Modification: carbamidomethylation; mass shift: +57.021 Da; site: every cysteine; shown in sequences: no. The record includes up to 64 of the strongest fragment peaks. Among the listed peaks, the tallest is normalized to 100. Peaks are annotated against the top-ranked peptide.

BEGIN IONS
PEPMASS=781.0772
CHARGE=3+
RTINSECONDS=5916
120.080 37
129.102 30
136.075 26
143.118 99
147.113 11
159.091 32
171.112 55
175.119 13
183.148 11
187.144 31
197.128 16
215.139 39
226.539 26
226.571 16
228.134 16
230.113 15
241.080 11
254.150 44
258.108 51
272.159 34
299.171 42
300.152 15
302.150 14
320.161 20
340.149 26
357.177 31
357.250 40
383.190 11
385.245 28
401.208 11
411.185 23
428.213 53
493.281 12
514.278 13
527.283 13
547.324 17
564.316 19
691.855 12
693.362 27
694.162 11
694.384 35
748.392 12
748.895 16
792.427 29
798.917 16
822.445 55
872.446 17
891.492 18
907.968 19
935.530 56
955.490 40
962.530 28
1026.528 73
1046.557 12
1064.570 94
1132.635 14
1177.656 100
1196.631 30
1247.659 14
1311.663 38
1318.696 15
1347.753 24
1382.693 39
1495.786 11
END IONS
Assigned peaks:
147.113 y1
493.281 y4
564.316 y5
693.362 y6
792.427 y7
955.490 y8
1026.528 y9
1196.631 y11
1311.663 y12
1382.693 y13
691.855 y13++
1495.786 y14
748.392 y14++
798.917 y15++
872.446 y16++
907.968 y17++
171.112 b2
299.171 b3
428.213 b4
527.283 b5
129.102 y1-H2O
891.492 y8-CH4SO
962.530 y9-CH4SO
1132.635 y11-CH4SO
1247.659 y12-CH4SO
1318.696 y13-CH4SO
411.185 b4-NH3
143.118 a2
187.144 internal TL-CO
197.128 internal TL-H2O
215.139 internal TL
228.134 internal VQ
230.113 internal QE-CO
258.108 internal QE
302.150 internal AFT-H2O
320.161 internal AFT
357.177 internal VQE
120.080 imm F
136.075 imm Y
748.895 y14++ isotope
Peptide matches: {"AVQEVAFTLADGIAYVEAAM(ox)KK": 0.99}
Mods: oxidation on M20
Chemical formula: C105H169N25O33S
Calculated mass: 2340.2035 Da
Precursor error: +2.7 ppm
Explained intensity: 60%
Backbone bonds with an ion: 17 of 21
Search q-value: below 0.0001
Protein: methylmalonyl-CoA mutase (Ferpe_2025, H9UEX9)
Residues: 246-267
Taxon: Fervidobacterium pennivorans
Neutral mass: 2340.210 Da

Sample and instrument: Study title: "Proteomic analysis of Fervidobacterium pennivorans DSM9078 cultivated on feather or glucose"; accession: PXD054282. The material is from Fervidobacterium pennivorans DSM 9078. Recorded for this sample: strain: DSM 9078; genome: CP003260. Peptides were produced with trypsin as the protease. Spectra were acquired on Orbitrap Exploris 480.